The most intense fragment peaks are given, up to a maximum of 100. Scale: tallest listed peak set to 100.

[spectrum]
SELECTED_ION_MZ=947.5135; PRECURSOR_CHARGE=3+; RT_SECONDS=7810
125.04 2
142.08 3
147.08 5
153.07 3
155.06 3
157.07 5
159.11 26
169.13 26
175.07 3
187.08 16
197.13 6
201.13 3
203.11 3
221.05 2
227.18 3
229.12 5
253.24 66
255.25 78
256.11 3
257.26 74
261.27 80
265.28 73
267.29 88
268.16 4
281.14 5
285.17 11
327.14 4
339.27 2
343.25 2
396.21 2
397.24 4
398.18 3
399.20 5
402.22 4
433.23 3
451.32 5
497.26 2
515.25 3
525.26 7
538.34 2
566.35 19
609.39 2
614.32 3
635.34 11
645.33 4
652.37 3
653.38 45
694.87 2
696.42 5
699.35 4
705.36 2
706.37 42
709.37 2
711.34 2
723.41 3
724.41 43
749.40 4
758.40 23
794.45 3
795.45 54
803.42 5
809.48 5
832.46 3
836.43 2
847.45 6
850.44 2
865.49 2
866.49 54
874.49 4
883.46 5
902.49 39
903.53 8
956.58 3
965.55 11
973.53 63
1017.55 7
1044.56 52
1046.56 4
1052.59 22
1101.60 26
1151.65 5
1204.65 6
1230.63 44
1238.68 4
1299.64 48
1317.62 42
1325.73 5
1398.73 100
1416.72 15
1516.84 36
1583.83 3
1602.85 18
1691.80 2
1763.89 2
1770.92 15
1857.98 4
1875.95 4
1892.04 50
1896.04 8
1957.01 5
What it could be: {"(+304.21)-SQDAPVAAGESVVSSVSVAAASDK(+304.21)": "99%"}
Formula: C108[13C]14H204N28[15N]4O44
Calculated mass: 2839.5060 Da
Mass error: +4.4 ppm
Intensity explained: 46%
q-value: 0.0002
Fragment matches: 1398.73 b12-H2O, 973.53 b7, 866.49 y6, 795.45 y5, 1044.56 b8, 1299.64 b11-H2O, 653.38 y3, 1230.63 b10, 724.41 y4, 706.37 b4, 902.49 b6, 1101.60 b9, 1052.59 y8, 566.35 y2, 1602.85 b14, 1416.72 b12, 1770.92 b16-H2O, 965.55 y7, 635.34 b3, 525.26 int PVAAGE, 1325.73 y11, 451.32 y1, 1151.65 y9, 1957.01 b18-H2O, 803.42 b5, 1875.95 b17, 1857.98 b17-H2O, 1238.68 y10, 874.49 a6

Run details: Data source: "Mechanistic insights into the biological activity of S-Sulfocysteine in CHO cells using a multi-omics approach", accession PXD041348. The sample was sourced from Cricetulus griseus. Conditions of this sample: run type: fraction series; strain: CHO-K1 GS; material: cells; extract: tryptic peptides, high pH reversed-phase fraction; fraction: fraction 2. Digestion: trypsin. The instrument was timsTOF Pro.